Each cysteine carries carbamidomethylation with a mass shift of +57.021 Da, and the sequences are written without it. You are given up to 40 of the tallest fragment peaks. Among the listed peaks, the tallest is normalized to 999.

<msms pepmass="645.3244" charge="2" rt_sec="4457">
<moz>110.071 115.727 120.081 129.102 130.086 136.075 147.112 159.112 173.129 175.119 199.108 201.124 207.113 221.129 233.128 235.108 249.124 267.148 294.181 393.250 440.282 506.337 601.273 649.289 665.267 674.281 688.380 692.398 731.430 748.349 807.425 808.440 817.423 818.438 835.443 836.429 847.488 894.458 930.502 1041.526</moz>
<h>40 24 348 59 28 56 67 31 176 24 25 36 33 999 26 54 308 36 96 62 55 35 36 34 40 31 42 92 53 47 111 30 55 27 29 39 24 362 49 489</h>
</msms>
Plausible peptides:
  TFFSDGELVFK (very strong)
Chemical formula: C62H88N12O18; Calculated mass: 1288.6340 Da; Precursor error: +0.2 ppm; Share of listed intensity explained: 75%; Organism: Mus musculus; Termini: one end was not made by the enzyme
Peak assignments:
imm. F 120.081
y1-H2O 129.102
y1-NH3 130.086
y1 147.112
internal FS-CO 207.113
a2 221.129
internal FS 235.108
b2 249.124
y2 294.181
y3 393.250
y4 506.337
y6 692.398
y7 807.425
y8 894.458
y9 1041.526

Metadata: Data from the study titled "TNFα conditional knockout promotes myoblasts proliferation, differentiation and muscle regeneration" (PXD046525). Species: Mus musculus. Conditions of this sample: material: primary myoblasts; genotype: floxed control (Tnf flox); time: 2 days differentiation; extract: cytoplasmic protein fraction. Proteins were cut into peptides with trypsin. Fragmentation was carried out by HCD, with Orbitrap Exploris 480 as the instrument.